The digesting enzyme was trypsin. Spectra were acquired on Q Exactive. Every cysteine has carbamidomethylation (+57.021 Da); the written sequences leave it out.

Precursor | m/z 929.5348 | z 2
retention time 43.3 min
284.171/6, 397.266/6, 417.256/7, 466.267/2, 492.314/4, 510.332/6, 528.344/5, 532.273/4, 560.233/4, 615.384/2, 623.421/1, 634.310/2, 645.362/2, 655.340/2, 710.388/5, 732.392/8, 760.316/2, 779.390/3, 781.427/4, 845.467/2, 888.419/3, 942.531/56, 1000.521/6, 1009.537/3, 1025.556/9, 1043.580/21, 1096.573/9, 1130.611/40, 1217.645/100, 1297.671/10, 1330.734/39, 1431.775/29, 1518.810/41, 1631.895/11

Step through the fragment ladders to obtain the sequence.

For precursor m/z 929.5348 and charge 2+: neutral mass 1857.055 Da.

y ions read from the C-terminal end; the starting point is water plus a proton (19.018):
y 532.273: +513.255 = a gap, left open
y 645.362: +113.089 = L/I
y 732.392: +87.030 = S
y 942.531: +210.139 = perhaps L/I + P (order unknown)
y 1043.580: +101.049 = T
y 1130.611: +87.031 = S
y 1217.645: +87.034 = S
y 1330.734: +113.089 = L/I
y 1431.775: +101.041 = T
y 1518.810: +87.035 = S
y 1631.895: +113.085 = L/I
From the final y ion to the whole peptide (MH+): 226.17 = maybe L/I + L/I

What the steps support is [226.17 Da]LSTLSST[210.139 Da]SL[513.255 Da]; they leave the rest open. L is written for L/I.

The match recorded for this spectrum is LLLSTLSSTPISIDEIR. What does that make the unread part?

226.17 = LL (calculated 226.168)
210.139 = PI (calculated 210.137)
513.255 = DEIR (calculated 513.255)
Peptide mass: 1857.046 Da (calculated).

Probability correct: 0.99
Fragment ions: 510.332 -> b5-H2O, 528.344 -> b5, 532.273 -> y4, 623.421 -> b6-H2O, 645.362 -> y5, 732.392 -> y6, 942.531 -> y8, 1043.580 -> y9, 1130.611 -> y10, 1217.645 -> y11, 1330.734 -> y12, 1431.775 -> y13, 1518.810 -> y14, 1631.895 -> y15